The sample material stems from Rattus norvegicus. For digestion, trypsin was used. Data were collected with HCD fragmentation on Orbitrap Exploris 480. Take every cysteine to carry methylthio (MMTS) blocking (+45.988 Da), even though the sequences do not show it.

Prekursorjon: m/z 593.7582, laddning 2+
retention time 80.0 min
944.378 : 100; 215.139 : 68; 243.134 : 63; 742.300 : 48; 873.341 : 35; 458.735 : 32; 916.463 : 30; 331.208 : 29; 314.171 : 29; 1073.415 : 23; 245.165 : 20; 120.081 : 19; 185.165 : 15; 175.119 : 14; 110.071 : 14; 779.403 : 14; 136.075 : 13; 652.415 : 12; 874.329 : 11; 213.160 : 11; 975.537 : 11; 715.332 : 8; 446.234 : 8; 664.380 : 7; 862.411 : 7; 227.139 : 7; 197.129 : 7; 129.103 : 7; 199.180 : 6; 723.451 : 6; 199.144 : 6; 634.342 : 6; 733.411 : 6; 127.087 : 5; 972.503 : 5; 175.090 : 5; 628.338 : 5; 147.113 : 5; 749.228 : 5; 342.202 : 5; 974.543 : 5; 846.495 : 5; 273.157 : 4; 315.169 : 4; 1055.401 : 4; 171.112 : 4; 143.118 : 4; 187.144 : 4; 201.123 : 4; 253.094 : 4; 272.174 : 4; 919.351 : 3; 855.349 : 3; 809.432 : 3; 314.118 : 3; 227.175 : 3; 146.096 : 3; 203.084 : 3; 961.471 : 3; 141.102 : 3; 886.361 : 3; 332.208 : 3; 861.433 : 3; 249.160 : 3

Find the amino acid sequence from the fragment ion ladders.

From precursor m/z 593.7582 and charge 2+, the neutral mass comes to 1185.502 Da.

y ions read from the C-terminal end; the starting point is water plus a proton (19.018):
y1 175.119: +156.101 = R
y ion 331.208: +156.089 = a gap that could be R, or G + V
y ion 446.234: +115.026 = D
y ion 742.300: +296.066 = a gap that could be C(+45.99) + F
y ion 873.341: +131.041 = M
y ion 944.378: +71.037 = A
y ion 1073.415: +129.037 = E
Beyond the last y ion, up to the whole peptide (MH+): 113.09 = L/I

The b series is read from the N-terminus and starts from a proton (1.007):
b2 243.134: +242.127 = a gap that could be E + L/I, or K + N
b3 314.171: +71.037 = A

Reading, N- to C-terminus: LEAM<296.066>D<156.089>R (unresolved stretches are given as masses). Each L may be isoleucine.

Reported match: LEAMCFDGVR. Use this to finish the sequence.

The gap of 296.066 is C(+45.99)F, calculated 296.065.
The gap of 156.089 is GV, calculated 156.090.
Its calculated mass is 1185.498 Da, and the precursor gives 1185.502.

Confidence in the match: 0.99
Peak assignments: 120.081 = imm(F) | 175.090 = internal AM-CO | 175.119 = y1 | 203.084 = internal AM | 215.139 = a2 | 243.134 = b2 | 314.171 = b3 | 331.208 = y3 | 446.234 = y4 | 742.300 = y6 | 873.341 = y7 | 944.378 = y8 | 1055.401 = y9-H2O | 1073.415 = y9